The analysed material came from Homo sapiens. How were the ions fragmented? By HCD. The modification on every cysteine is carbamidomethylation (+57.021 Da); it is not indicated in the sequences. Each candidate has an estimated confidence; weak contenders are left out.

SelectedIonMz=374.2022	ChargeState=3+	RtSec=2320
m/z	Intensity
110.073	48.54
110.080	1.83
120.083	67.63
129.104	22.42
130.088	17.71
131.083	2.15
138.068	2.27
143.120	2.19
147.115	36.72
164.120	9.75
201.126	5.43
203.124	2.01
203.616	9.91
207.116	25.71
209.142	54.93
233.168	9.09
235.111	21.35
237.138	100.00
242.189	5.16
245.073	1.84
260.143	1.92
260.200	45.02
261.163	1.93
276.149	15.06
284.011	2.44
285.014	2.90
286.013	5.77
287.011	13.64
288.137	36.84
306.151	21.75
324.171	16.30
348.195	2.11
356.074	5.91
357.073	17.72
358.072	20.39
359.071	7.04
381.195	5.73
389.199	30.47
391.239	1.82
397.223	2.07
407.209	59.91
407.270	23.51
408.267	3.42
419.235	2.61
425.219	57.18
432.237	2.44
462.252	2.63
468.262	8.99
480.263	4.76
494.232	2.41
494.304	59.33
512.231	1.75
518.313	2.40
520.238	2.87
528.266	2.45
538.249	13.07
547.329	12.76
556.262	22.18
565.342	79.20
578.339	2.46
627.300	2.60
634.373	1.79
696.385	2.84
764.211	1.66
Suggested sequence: HVSTMASFLK (0.99)
Mods: none
Elemental formula: C50H81N13O14S
Calculated mass: 1119.5747 Da
Cleavages seen: 8 of 9
Precursor neutral mass: 1119.585 Da
Peak labels:
imm. H 110.07
imm. F 120.08
y1-H2O+ 129.10
y1-NH3+ 130.09
y1+ 147.12
int. SF-CO 207.12
a2+ 209.14
int. FL-CO 233.17
int. SF 235.11
b2+ 237.14
y2-H2O+ 242.19
y2+ 260.20
int. FL 261.16
int. ASF-H2O 288.14
int. ASF 306.15
b3+ 324.17
int. SFL 348.20
a4+ 397.22
b4-H2O+ 407.21
y3+ 407.27
int. ASFL 419.24
b4+ 425.22
y4+ 494.30
a5+ 528.27
b5-H2O+ 538.25
y5-H2O+ 547.33
b5+ 556.26
y5+ 565.34
b6+ 627.30
y6+ 696.39